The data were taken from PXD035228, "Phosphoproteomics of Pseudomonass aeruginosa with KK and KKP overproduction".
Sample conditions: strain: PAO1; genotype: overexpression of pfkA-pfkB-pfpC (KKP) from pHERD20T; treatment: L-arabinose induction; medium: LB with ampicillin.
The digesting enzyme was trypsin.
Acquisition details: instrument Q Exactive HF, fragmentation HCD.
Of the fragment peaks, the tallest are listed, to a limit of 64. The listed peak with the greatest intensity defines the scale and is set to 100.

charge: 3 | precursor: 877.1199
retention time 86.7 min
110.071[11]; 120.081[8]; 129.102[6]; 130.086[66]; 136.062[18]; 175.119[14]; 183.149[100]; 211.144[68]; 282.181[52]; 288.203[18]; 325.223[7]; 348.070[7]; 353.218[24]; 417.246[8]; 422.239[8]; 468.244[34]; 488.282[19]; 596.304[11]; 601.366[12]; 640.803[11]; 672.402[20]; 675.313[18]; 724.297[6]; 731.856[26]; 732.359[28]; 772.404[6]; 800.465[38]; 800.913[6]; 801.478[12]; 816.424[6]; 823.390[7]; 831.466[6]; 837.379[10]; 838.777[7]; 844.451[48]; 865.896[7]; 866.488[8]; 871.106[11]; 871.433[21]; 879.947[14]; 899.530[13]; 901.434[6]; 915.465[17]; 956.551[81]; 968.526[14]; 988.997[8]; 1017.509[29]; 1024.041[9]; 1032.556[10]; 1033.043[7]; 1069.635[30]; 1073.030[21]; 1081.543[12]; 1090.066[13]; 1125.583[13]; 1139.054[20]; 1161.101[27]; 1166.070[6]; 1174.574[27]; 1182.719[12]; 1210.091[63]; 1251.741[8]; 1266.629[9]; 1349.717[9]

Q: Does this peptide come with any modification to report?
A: Yes. On the peptide: phosphorylation on S15.

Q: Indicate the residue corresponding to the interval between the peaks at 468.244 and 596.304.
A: A difference of 128.060 is observed; it matches glutamine (Q), residue mass 128.059.

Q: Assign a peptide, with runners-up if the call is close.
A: {"PLAADQGFASAGGHS[+79.9663]LLGVQAIAELR": "99%"}

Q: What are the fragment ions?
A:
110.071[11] imm(H); 120.081[8] imm(F); 129.102[6] ?; 130.086[66] ?; 136.062[18] ?; 175.119[14] y1; 183.149[100] a2; 211.144[68] b2; 282.181[52] b3; 288.203[18] y2; 325.223[7] a4; 348.070[7] ?; 353.218[24] b4; 417.246[8] y3; 422.239[8] ?; 468.244[34] b5; 488.282[19] y4; 596.304[11] b6; 601.366[12] y5; 640.803[11] b14 2+; 672.402[20] y6; 675.313[18] b15-H3PO4 2+; 724.297[6] b15 2+; 731.856[26] b16-H3PO4 2+; 732.359[28] b16-H3PO4 2+ M+1; 772.404[6] y14 2+; 800.465[38] y7; 800.913[6] y15 2+; 801.478[12] ?; 816.424[6] ?; 823.390[7] ?; 831.466[6] ?; 837.379[10] b17 2+; 838.777[7] ?; 844.451[48] prec-H3PO4 3+; 865.896[7] b18 2+; 866.488[8] ?; 871.106[11] prec-H2O 3+; 871.433[21] b9; 879.947[14] y17 2+; 899.530[13] y8; 901.434[6] ?; 915.465[17] y18 2+; 956.551[81] y9; 968.526[14] y20-H3PO4 2+; 988.997[8] y19 2+; 1017.509[29] y20 2+; 1024.041[9] ?; 1032.556[10] y21-H3PO4 2+; 1033.043[7] ?; 1069.635[30] y10; 1073.030[21] y21-NH3 2+; 1081.543[12] y21 2+; 1090.066[13] y22-H3PO4 2+; 1125.583[13] y23-H3PO4 2+; 1139.054[20] y22 2+; 1161.101[27] y24-H3PO4 2+; 1166.070[6] ?; 1174.574[27] y23 2+; 1182.719[12] y11; 1210.091[63] y24 2+; 1251.741[8] y12-H3PO4; 1266.629[9] y25 2+; 1349.717[9] y12

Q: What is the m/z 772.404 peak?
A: Peak at m/z 772.404, assigned y14 2+: the last 14 residues (GHSLLGVQAIAELR), charge 2+.